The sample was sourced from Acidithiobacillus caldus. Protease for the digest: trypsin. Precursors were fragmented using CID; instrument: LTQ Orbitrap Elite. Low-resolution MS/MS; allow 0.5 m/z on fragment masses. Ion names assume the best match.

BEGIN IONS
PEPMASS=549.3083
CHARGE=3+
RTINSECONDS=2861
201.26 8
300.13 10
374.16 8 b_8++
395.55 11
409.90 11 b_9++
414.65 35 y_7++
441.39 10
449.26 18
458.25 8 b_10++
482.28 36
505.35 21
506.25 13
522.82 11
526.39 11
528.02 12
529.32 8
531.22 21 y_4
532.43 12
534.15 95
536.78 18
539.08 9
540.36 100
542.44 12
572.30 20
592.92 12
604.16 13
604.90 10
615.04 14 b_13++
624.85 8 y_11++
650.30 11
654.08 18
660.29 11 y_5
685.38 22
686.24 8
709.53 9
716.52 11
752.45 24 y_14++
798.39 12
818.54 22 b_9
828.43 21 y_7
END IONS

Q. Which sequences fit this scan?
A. AAAALLHVAPAELDQR (very strong)

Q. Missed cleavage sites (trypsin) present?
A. The peptide contains none.

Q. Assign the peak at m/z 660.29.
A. m/z 660.29 is labelled y_5, which refers to the last 5 residues (ELDQR), charge 1+.

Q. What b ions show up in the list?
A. b8, b9, b10 and b13.